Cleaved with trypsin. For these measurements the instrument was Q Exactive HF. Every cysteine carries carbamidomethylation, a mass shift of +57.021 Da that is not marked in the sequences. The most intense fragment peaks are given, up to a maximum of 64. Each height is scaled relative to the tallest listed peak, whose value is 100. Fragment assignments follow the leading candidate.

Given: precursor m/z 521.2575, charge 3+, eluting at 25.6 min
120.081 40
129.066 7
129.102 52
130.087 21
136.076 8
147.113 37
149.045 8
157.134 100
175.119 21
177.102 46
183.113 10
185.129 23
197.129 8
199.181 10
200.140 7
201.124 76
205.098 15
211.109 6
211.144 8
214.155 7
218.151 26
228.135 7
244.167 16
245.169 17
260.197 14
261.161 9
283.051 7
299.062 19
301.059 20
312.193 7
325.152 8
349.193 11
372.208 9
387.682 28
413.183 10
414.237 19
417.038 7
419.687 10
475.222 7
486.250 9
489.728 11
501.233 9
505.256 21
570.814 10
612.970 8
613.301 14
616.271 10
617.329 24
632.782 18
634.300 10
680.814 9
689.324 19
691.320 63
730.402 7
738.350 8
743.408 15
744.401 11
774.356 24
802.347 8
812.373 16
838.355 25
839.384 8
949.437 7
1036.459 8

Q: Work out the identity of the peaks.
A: y1 +K (147.113); y2 +A (218.151); y3 +M (349.193); y4 +H (486.250); y6 +YY (812.373); y7 +H (949.437); y7^2+ (475.222); y8 +S (1036.459); y10^2+ +NN (632.782); y11^2+ +L (689.324); b2 +AL (185.129); y1-H2O (129.102); y1-NH3 (130.087); y2-H2O (200.140); y2-NH3 (201.124); y11-NH3^2+ (680.814); a2 (157.134); imm Y (136.076)

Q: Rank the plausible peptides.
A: ALLNNSHYYHMAK
Probability correct: 0.99
Further peaks fit a co-eluting peptide: GFM[Oxidation]GECGLR (2+, m/z 521.73): y1 (175.119); b2 (205.098); y4 (505.256); y5 (634.300); y6 (691.320); y7 (838.355)